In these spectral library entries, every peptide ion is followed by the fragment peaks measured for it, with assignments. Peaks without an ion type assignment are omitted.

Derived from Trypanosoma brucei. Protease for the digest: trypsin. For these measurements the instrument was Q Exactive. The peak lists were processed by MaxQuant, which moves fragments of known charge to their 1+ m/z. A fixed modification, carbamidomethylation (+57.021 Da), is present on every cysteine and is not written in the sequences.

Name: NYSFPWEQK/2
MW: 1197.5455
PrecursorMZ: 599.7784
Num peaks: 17
101.072 17 immonium Q
102.056 16 immonium E
120.081 98 immonium F
129.103 100 y(1)-H2O
130.087 22 y(1)-NH3
136.076 86 immonium Y
147.113 37 y(1)
159.092 22 immonium W
250.119 60 a(2)
258.143 11 y(2)-NH3
261.087 9 b(2)-NH3
278.114 24 b(2)
347.135 15 b(3)-H2O
386.205 9 y(3)-H2O
687.345 58 y(5)
834.423 12 y(6)
921.452 12 y(7)
Probability: 99%

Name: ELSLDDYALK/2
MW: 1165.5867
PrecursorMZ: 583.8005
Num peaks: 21
102.055 17 a(1)
129.103 36 y(1)-H2O
130.086 20 y(1)-NH3
136.076 41 immonium Y
147.113 35 y(1)
173.129 49 int LS-CO
201.124 21 int LS
215.139 100 a(2)
225.124 16 b(2)-H2O
243.134 13 b(2)
260.197 22 y(2)
312.155 18 b(3)-H2O
331.234 17 y(3)
350.134 8 int DYA
394.124 11 int DDY
465.163 19 int DDYA
494.300 23 y(4)
609.326 29 y(5)
724.352 94 y(6)
837.441 46 y(7)
924.469 78 y(8)
Probability: 99%

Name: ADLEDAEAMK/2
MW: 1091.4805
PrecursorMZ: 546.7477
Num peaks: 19
102.056 25 immonium E
129.103 72 y(1)-H2O
130.087 37 y(1)-NH3
147.113 40 y(1)
159.077 49 a(2)
187.072 44 b(2)
272.126 12 int AEA
278.154 28 y(2)
300.157 13 b(3)
316.114 18 int EDA
349.192 44 y(3)
387.151 24 int DAEA
478.234 14 y(4)
549.271 39 y(5)
664.298 97 y(6)
775.327 24 y(7)-H2O
793.338 100 y(7)
906.426 43 y(8)
1021.453 13 y(9)
Probability: 99%

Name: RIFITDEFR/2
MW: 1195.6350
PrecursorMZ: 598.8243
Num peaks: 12
102.055 7 immonium E
112.087 3 immonium R-NH3
120.081 26 immonium F
158.092 4 y(1)-NH3
175.119 17 y(1)
322.188 15 y(2)
451.231 9 y(3)
746.422 14 b(6)
875.465 11 b(7)
927.465 4 y(7)
1040.539 3 y(8)
1196.645 100 precursor
Probability: 99%

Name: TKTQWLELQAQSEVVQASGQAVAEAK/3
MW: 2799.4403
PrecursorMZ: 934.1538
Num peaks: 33
101.072 19 immonium Q
129.103 45 y(1)-H2O
130.087 11 y(1)-NH3
147.114 15 y(1)
159.092 27 immonium W
200.103 12 int QA
217.083 10 int SE
218.150 28 y(2)
228.135 11 int VQ
242.151 14 int LQ
299.171 8 int VQA
316.150 12 int SEV
329.183 10 y(3)-H2O
347.194 9 y(3)
418.233 35 y(4)
517.303 15 y(5)
588.341 19 y(6)
758.421 21 b(6)
763.383 15 b(13)-H2O^2
773.415 54 y(8)
860.449 100 y(9)
887.467 20 b(7)
931.486 79 y(10)
1000.538 16 b(8)
1041.532 25 y(11)-H2O
1042.522 32 y(11)-NH3
1059.547 62 y(11)
1128.613 16 b(9)
1158.617 65 y(12)
1257.669 11 y(13)
1396.706 9 b(12)-H2O
1543.777 12 b(13)
1642.822 12 b(14)
Probability: 99%

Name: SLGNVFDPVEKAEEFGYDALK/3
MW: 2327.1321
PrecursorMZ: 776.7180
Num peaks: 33
120.081 16 immonium F
129.103 14 y(1)-H2O
130.086 6 y(1)-NH3
136.076 7 immonium Y
147.113 12 y(1)
169.134 8 int PV-CO
171.113 4 int LG
172.072 13 int GN
173.129 89 a(2)
197.129 9 int PV
201.124 27 b(2)
214.119 12 int NV
240.135 9 b(3)-H2O
258.144 12 b(3)
260.197 5 y(2)
271.141 8 int GNV
326.172 7 int PVE
329.182 4 int EKA
331.235 7 y(3)
355.161 9 b(4)-NH3
372.189 15 b(4)
471.257 13 b(5)
666.350 9 y(6)
813.417 15 y(7)
942.457 10 y(8)
1071.502 12 y(9)
1142.538 26 y(10)
1270.644 5 y(11)
1595.797 100 y(14)
1710.827 12 y(15)
1857.896 37 y(16)
1956.955 11 y(17)
2128.023 36 y(19)
Probability: 99%